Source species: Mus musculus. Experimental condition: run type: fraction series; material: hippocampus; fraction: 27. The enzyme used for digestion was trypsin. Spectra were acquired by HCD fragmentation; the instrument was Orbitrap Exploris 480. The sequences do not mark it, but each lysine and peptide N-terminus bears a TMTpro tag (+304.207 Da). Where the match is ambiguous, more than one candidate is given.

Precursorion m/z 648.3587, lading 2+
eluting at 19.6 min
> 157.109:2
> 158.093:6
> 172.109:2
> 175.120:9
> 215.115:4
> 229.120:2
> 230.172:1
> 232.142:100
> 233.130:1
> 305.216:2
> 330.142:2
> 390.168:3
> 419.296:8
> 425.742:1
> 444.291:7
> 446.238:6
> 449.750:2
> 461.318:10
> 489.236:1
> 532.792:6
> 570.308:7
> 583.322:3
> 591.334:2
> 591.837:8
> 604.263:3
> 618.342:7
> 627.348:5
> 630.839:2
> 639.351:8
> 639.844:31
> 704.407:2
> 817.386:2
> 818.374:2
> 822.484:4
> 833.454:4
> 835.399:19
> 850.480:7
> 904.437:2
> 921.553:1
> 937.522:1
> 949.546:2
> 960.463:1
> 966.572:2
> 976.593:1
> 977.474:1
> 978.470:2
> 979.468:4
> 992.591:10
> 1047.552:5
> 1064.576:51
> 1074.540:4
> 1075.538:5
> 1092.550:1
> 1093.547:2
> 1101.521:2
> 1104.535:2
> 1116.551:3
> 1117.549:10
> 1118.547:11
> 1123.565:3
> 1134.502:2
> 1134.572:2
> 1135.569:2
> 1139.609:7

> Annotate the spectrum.
175.120 is y1 +R, 232.142 is y2 +G, 446.238 is y4 +VD, 835.399 is y7 +PYE, 461.318 is b1 +R, 850.480 is b4 +PYE, 425.742 is b4^2+, 949.546 is b5 +V, 1064.576 is b6 +D, 532.792 is b6^2+, 157.109 is y1-H2O, 158.093 is y1-NH3, 215.115 is y2-NH3, 330.142 is y3-NH3, 817.386 is y7-H2O, 818.374 is y7-NH3, 704.407 is b3-NH3, 833.454 is b4-NH3, 1047.552 is b6-NH3, 822.484 is a4, 921.553 is a5, 639.351 is precursor-H2O^2+, 639.844 is precursor-NH3^2+, 229.120 is internal EV, 390.168 is internal PYE, 489.236 is internal PYEV, 604.263 is internal PYEVD, 305.216 is tag ion

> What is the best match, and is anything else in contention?
  RPYEVDGR, almost certain

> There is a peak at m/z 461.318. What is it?
The peak at m/z 461.318 comes from b1, that is, the first residue (R), charge 1+.

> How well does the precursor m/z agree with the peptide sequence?
The calculated m/z equals 648.3550; accordingly, the error equals +5.7 ppm.